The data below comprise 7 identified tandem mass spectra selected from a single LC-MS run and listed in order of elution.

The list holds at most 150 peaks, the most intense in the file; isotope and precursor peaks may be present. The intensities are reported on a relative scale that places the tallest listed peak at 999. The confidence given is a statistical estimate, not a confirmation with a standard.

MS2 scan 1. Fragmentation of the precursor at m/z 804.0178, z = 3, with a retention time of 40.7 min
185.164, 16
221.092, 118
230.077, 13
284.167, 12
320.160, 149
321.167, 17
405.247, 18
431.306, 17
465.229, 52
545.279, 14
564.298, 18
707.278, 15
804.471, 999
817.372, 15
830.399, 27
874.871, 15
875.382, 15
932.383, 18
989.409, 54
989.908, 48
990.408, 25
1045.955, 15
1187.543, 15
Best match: YGVINDDSTEENGWHEVSGSSK
Est. probability: 0.90
Monoisotopic mass: 2409.0357 Da; Precursor error: -1.7 ppm; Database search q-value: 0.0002; Neutral mass: 2409.032 Da
Assigned peaks:
465.229,y5
564.298,y6
830.399,y8
1187.543,y11
874.871,y16++
932.383,y17++
989.409,y18++
1045.955,y19++
221.092,b2
320.160,b3
230.077,int. ND
989.908,y18++ M+1
990.408,y18++ M+2

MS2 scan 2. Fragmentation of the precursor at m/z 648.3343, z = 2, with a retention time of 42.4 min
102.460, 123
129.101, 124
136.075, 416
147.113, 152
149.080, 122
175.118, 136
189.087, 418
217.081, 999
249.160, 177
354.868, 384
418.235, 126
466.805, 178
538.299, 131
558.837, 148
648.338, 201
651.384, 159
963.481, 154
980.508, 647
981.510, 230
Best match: SEVNNTLSYLR
Est. probability: 0.99
Monoisotopic mass: 1294.6517 Da; Precursor error: +1.8 ppm; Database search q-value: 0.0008; Neutral mass: 1294.654 Da
Assigned peaks:
175.118,y1
538.299,y4
651.384,y5
980.508,y8
217.081,b2
963.481,y8-NH3
189.087,a2
136.075,immonium Y
981.510,y8 M+1

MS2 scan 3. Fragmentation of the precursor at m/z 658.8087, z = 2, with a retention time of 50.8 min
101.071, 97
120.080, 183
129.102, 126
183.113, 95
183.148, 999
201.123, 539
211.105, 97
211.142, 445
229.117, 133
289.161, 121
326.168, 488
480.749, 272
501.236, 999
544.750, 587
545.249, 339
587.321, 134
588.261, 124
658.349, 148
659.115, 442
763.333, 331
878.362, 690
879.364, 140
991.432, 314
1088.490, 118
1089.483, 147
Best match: EVPLDFDPDRN
Est. probability: 0.99
Monoisotopic mass: 1315.6044 Da; Precursor error: -1.2 ppm; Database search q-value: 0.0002; Neutral mass: 1315.603 Da
Assigned peaks:
289.161,y2
501.236,y4
763.333,y6
878.362,y7
991.432,y8
1088.490,y9
544.750,y9++
229.117,b2
326.168,b3
211.105,b2-H2O
201.123,a2
183.148,int. PL-CO
211.142,int. PL
588.261,int. PLDFD
120.080,immonium F
545.249,y9++ M+1
879.364,y7 M+1

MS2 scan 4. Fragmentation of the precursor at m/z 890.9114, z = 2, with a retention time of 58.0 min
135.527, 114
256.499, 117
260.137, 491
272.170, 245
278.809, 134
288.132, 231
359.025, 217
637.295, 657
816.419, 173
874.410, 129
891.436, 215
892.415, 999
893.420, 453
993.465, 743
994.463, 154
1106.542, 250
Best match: TWDSNAITPGTPFMDK
Est. probability: 0.90
Monoisotopic mass: 1779.8138 Da; Precursor error: -3.1 ppm; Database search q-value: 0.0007; Neutral mass: 1779.808 Da
Assigned peaks:
637.295,y5
993.465,y9
1106.542,y10
288.132,b2
874.410,y8-H2O
260.137,a2
994.463,y9 M+1

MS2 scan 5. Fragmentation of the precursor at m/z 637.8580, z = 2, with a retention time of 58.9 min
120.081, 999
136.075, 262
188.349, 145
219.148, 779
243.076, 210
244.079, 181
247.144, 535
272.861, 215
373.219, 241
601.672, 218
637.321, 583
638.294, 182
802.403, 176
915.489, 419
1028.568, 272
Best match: FVILNSLDPTR
Est. probability: 0.90
Monoisotopic mass: 1273.7030 Da; Precursor error: -1.2 ppm; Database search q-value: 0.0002; Neutral mass: 1273.701 Da
Assigned peaks:
373.219,y3
802.403,y7
915.489,y8
1028.568,y9
247.144,b2
219.148,a2
120.081,immonium F

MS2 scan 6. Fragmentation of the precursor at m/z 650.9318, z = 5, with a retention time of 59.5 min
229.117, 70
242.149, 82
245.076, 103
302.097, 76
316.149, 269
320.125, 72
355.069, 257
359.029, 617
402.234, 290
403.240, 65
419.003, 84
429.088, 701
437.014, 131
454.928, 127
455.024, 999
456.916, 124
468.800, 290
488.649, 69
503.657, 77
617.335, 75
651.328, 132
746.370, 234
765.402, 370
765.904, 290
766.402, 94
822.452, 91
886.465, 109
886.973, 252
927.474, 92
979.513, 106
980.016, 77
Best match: QLFVEEFGDEVSVEIPIKEHTDGHIPASK
Est. probability: 0.90
Monoisotopic mass: 3249.6194 Da; Precursor error: +1.0 ppm; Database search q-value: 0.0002; Neutral mass: 3249.623 Da
Assigned peaks:
402.234,y4
765.402,y14++
886.465,y16++
979.513,y18++
242.149,b2
617.335,b5
746.370,b6
927.474,y17-NH3++
302.097,int. GDE
316.149,int. EVS
320.125,int. FGD
403.240,y4 M+1
765.904,y14++ M+1
766.402,y14++ M+2
980.016,y18++ M+1

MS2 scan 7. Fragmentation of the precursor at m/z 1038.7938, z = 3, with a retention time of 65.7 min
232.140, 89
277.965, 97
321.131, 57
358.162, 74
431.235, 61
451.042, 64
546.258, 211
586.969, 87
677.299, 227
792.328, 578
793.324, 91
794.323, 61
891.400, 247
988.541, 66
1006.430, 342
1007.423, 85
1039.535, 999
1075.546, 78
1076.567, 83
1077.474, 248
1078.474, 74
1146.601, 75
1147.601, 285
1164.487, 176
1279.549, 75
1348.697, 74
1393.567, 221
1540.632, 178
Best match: LSPLASEESLTNSNMFDNSADVDMDAQGR
Est. probability: 0.90
Monoisotopic mass: 3113.3554 Da; Precursor error: +1.3 ppm; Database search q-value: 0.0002; Neutral mass: 3113.360 Da
Assigned peaks:
232.140,y2
431.235,y4
546.258,y5
677.299,y6
792.328,y7
891.400,y8
1006.430,y9
1077.474,y10
1164.487,y11
1393.567,y13
1540.632,y14
793.324,y7 M+1
794.323,y7 M+2
1078.474,y10 M+1

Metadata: The biological source of the sample is Saccharomyces cerevisiae. The sample: strain: BY4741; material: cells; genotype: MAK3-protein A tagged; treatment: bait Mak3p (NatC); extract: IgG affinity purification of translating ribosomes (sel-TRAP). Enzyme: trypsin. MS instrument: Q Exactive | fragmentation: HCD.